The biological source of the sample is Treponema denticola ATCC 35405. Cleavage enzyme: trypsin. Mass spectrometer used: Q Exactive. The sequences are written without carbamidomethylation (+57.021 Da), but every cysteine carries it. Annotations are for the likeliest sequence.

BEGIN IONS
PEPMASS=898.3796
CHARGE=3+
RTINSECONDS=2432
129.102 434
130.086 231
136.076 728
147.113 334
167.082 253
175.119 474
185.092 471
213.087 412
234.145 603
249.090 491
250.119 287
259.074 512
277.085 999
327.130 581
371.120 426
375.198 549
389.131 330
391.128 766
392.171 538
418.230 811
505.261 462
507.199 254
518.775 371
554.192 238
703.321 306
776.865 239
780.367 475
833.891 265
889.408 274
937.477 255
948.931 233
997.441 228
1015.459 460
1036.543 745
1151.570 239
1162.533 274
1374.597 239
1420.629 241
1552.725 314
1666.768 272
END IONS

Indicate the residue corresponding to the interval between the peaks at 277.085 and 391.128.
A gap of 114.043 fits asparagine (N), residue mass 114.043.

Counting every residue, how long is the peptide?
Length: 23 residues.

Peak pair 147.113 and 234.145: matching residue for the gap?
With a residue mass of 87.032, serine (S) matches the gap of 87.032.

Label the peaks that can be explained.
y1-H2O 129.102, y1-NH3 130.086, imm Y 136.076, y1 147.113, internal SP-H2O 167.082, internal SP 185.092, b2-CH4SO 213.087, y2 234.145, a2 249.090, b2-H2O 259.074, b2 277.085, b3-CH4SO 327.130, b3 391.128, y4 418.230, y5 505.261, y9 2+ 518.775, b4 554.192, y14 2+ 776.865, y15 2+ 833.891, y16-H2O 2+ 889.408, y8 937.477, y17 2+ 948.931, y18-NH3 2+ 997.441, y9 1036.543, y10 1151.570, y14 1552.725, y15 1666.768

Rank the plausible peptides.
M(ox)ENYENTENGNTEDVRFESPSSK
Match confidence: very high
Alternatives: nothing close

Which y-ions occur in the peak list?
y1, y2, y4, y5, y8, y9, y10, y14, y15 and y17.

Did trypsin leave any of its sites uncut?
1: after R16.